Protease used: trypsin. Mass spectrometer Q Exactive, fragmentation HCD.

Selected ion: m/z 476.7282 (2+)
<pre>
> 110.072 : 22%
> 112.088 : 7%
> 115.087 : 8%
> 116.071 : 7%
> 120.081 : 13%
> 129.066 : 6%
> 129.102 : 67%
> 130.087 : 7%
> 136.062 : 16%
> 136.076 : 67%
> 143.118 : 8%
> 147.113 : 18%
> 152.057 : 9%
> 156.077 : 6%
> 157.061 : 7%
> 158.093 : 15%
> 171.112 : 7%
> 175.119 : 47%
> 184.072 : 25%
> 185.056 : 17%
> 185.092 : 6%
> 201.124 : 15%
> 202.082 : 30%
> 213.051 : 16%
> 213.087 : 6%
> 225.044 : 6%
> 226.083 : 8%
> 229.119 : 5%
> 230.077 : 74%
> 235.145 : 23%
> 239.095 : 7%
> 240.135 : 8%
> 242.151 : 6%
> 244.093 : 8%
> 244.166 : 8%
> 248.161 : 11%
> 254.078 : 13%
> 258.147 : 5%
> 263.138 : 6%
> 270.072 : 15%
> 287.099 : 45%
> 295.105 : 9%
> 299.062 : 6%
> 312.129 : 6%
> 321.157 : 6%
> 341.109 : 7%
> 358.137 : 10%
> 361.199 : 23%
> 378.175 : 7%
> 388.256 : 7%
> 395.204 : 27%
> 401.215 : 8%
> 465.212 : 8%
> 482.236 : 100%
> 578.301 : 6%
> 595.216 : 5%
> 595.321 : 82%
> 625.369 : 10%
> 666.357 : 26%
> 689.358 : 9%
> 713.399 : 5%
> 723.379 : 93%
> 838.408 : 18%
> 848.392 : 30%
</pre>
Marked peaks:
- immonium R-17, 112.088
- internal GA, 129.066
- immonium Y, 136.076
- y1-17, 158.093
- y1, 175.119
- internal LS, 201.124
- a2, 202.082
- b2-17, 213.051
- b2, 230.077
- internal LSG-18, 240.135
- internal GAL, 242.151
- internal DGA, 244.093
- internal LSG, 258.147
- b3-17, 270.072
- b3, 287.099
- y2-17, 321.157
- b4-17, 341.109
- b4, 358.137
- y3-17, 378.175
- y3, 395.204
- y4-17, 465.212
- y4, 482.236
- y5, 595.321
- y6, 666.357
- y7, 723.379
- y8, 838.408
Interpretation: NDGALSGYR [99%]
Share of listed intensity explained: 62%; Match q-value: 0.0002; Residues the ladder does not order: G7-Y8